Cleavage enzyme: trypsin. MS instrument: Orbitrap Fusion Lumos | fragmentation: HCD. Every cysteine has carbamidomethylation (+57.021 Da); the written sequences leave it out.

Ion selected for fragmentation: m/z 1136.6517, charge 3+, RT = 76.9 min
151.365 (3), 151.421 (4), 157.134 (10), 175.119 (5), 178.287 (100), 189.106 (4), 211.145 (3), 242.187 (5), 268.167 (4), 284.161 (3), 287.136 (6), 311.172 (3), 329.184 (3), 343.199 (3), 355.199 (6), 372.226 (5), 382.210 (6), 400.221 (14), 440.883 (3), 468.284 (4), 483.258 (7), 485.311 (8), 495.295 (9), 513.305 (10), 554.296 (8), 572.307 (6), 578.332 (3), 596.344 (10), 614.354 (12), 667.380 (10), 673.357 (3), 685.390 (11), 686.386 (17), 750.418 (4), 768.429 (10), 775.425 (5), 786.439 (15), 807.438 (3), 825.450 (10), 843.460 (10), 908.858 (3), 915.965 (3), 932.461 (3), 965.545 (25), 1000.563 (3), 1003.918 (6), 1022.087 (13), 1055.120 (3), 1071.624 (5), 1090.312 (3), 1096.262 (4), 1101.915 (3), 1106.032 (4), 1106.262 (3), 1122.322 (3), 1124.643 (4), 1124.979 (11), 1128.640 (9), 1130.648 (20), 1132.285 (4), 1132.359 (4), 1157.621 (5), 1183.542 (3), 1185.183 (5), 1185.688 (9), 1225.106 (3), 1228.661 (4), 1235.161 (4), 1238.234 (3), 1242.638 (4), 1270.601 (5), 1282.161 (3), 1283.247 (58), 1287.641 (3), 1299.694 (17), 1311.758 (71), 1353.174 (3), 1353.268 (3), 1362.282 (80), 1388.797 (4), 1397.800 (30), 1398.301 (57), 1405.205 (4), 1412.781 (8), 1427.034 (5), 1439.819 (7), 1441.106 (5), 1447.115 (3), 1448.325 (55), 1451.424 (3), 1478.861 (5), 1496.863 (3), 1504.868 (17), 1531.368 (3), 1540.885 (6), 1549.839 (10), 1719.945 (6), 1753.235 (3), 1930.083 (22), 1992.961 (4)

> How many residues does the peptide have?
The peptide has 34 residues.

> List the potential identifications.
1. LGSAALTATGPVLNVLPLGIHIAAQETLPELATR (confident, 99%)

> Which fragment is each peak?
175.119 (y1) | 211.145 (int(LP)) | 268.167 (int(PLG)) | 287.136 (int(GSAA)) | 311.172 (b4-H2O) | 329.184 (b4) | 343.199 (int(SAAL)) | 355.199 (int(TGPV)) | 372.226 (a5) | 382.210 (b5-H2O) | 400.221 (b5) | 485.311 (a6) | 495.295 (b6-H2O) | 513.305 (b6) | 572.307 (y5-NH3) | 596.344 (b7-H2O) | 614.354 (b7) | 667.380 (b8-H2O) | 685.390 (b8) | 686.386 (y6) | 768.429 (b9-H2O) | 775.425 (y14^2) | 786.439 (b9) | 825.450 (b10-H2O) | 843.460 (b10) | 965.545 (y18^2) | 1022.087 (y19^2) | 1055.120 (b22^2) | 1071.624 (y20^2) | 1128.640 (y21^2) | 1130.648 (prec-H2O^3) | 1157.621 (y10) | 1185.183 (y22^2) | 1185.688 (y22^2 13C) | 1228.661 (y11) | 1283.247 (y24^2) | 1299.694 (y12) | 1311.758 (y25^2) | 1353.268 (b28-NH3^2) | 1362.282 (y26^2) | 1388.797 (y27-H2O^2) | 1397.800 (y27^2) | 1398.301 (y27^2 13C) | 1412.781 (y13) | 1439.819 (y28-NH3^2) | 1448.325 (y28^2) | 1478.861 (b16) | 1504.868 (y29^2) | 1531.368 (b31^2) | 1549.839 (y14) | 1719.945 (y16) | 1930.083 (y18)

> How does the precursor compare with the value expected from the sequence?
Calculated m/z: 1136.6469; error: +4.2 ppm.